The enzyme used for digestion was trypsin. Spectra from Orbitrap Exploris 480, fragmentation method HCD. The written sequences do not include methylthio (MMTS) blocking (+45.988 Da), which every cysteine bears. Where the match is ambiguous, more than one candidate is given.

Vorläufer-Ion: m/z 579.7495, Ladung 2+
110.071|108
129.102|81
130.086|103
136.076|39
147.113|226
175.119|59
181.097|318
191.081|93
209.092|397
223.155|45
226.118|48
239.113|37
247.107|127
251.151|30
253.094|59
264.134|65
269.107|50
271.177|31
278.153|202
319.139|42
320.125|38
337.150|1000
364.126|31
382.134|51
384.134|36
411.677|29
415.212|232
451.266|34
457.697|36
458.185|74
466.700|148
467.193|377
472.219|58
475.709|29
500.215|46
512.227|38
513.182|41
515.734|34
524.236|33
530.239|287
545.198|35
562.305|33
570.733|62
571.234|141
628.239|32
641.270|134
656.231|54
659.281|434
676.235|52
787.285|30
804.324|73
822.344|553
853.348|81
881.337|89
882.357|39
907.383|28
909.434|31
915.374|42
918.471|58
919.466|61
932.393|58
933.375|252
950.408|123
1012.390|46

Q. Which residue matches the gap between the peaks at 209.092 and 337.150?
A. A difference of 128.058 is observed; it matches glutamine (Q), residue mass 128.059.

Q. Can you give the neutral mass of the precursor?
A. Applying (m/z − 1.00728) × 2 yields 1157.484 Da.

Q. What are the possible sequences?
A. [Gln->pyro-Glu]-QPQYEDHMK
Estimated probability: 0.99

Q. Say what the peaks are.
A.
147.113 → y1
278.153 → y2
415.212 → y3
530.239 → y4
659.281 → y5
822.344 → y6
411.677 → y6++
950.408 → y7
475.709 → y7++
524.236 → y8++
209.092 → b2
337.150 → b3
500.215 → b4
881.337 → b7
1012.390 → b8
129.102 → y1-H2O
130.086 → y1-NH3
512.227 → y4-H2O
641.270 → y5-H2O
932.393 → y7-H2O
933.375 → y7-NH3
466.700 → y7-H2O++
467.193 → y7-NH3++
191.081 → b2-H2O
319.139 → b3-H2O
320.125 → b3-NH3
181.097 → a2
472.219 → a4
853.348 → a7
571.234 → precursor-NH3++
226.118 → PQ internal
253.094 → DH internal
269.107 → HM internal
364.126 → EDH-H2O internal
382.134 → EDH internal
384.134 → DHM internal
545.198 → YEDH internal
110.071 → H immonium
136.076 → Y immonium

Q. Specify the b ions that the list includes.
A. b2, b3, b4, b7 and b8.

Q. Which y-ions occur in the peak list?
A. y1, y2, y3, y4, y5, y6, y7 and y8.

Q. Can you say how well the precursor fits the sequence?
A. The calculated m/z is 579.7479, so the error is +2.8 ppm.

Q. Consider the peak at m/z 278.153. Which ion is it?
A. The m/z 278.153 peak is y2, meaning the last 2 residues (MK), charge 1+.